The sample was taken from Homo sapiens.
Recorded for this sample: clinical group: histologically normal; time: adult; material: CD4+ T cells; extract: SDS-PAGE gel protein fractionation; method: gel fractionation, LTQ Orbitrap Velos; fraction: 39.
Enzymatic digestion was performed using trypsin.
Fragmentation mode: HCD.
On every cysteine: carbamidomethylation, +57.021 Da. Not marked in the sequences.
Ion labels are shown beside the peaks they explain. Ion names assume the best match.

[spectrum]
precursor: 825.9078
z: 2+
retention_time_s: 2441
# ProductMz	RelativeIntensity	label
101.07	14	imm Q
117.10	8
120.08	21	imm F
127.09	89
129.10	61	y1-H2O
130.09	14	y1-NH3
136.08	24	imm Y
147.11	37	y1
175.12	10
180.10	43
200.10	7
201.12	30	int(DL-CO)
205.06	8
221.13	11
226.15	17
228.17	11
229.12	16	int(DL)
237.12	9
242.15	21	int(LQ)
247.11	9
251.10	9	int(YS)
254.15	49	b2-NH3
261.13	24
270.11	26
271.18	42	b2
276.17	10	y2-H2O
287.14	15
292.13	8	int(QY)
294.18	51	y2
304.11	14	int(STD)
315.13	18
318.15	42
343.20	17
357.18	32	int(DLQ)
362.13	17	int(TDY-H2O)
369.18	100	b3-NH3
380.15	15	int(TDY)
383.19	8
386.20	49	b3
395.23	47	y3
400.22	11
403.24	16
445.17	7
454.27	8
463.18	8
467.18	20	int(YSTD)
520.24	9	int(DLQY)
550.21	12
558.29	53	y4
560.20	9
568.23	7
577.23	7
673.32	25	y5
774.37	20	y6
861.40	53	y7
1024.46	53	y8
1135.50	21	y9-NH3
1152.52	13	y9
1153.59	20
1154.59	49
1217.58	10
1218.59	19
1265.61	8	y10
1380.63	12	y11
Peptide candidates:
  (carb)-VKDLQYSTDYTFK (firm, 99%)
Modified residues: carbamylation on the N-terminus
Elemental formula: C75H111N17O25
Theoretical neutral mass: 1649.7937 Da
Precursor error: +4.4 ppm
Share of listed intensity explained: 64%
Backbone bonds with an ion: 11 of 12
Protein's organism: Homo sapiens